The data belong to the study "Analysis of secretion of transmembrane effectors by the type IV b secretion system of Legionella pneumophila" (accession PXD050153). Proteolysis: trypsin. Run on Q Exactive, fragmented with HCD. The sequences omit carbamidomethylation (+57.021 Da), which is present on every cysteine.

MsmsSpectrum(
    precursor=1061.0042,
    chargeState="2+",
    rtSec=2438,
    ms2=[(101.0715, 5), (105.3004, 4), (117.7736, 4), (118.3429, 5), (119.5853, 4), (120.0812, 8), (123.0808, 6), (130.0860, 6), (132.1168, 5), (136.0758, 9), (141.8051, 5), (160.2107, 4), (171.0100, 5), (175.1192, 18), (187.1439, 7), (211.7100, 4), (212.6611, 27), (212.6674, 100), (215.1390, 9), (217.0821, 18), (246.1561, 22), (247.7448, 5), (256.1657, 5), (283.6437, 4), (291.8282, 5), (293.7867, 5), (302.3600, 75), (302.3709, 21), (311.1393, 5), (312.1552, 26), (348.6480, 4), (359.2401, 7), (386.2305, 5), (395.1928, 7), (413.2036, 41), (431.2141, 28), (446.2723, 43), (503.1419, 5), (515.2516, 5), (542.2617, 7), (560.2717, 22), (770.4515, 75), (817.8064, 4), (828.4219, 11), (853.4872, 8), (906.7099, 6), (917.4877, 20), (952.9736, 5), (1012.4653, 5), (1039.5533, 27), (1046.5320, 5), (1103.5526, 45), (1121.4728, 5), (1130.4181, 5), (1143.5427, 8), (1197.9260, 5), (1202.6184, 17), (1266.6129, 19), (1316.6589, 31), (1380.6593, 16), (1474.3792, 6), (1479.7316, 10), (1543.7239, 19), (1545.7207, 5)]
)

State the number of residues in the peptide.
18 residues.

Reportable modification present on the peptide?
Yes; oxidation on M11.

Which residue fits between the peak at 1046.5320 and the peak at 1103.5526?
The two peaks differ by 57.0206; this matches glycine (G), residue mass 57.0215.

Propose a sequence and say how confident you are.
- DTLTFYNYGEM(+15.99)PNISIAR: 99%

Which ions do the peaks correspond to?
770.4515 [y7], 1103.5526 [y10], 446.2723 [y4], 413.2036 [b4-H2O], 1316.6589 [y12-CH4SO], 431.2141 [b4], 1039.5533 [y10-CH4SO], 312.1552 [b3-H2O], 560.2717 [b5-H2O], 246.1561 [y2], 917.4877 [y8], 1266.6129 [y11], 1543.7239 [y13], 217.0821 [b2], 175.1192 [y1], 1202.6184 [y11-CH4SO], 1380.6593 [y12], 1479.7316 [y13-CH4SO], 136.0758 [Imm-Y], 215.1390 [TL internal], 853.4872 [y8-CH4SO], 120.0812 [Imm-F], 187.1439 [TL-CO internal], 359.2401 [y3], 1046.5320 [y9], 515.2516 [y9-NH3++], 311.1393 [FY internal], 952.9736 [y16++]

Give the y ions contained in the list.
y1, y2, y3, y4, y7, y8, y9, y10, y11, y12, y13 and y16.

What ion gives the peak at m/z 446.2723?
Peak at m/z 446.2723, assigned y4: the last 4 residues (SIAR), charge 1+.

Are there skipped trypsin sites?
No.

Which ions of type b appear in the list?
b2 and b4.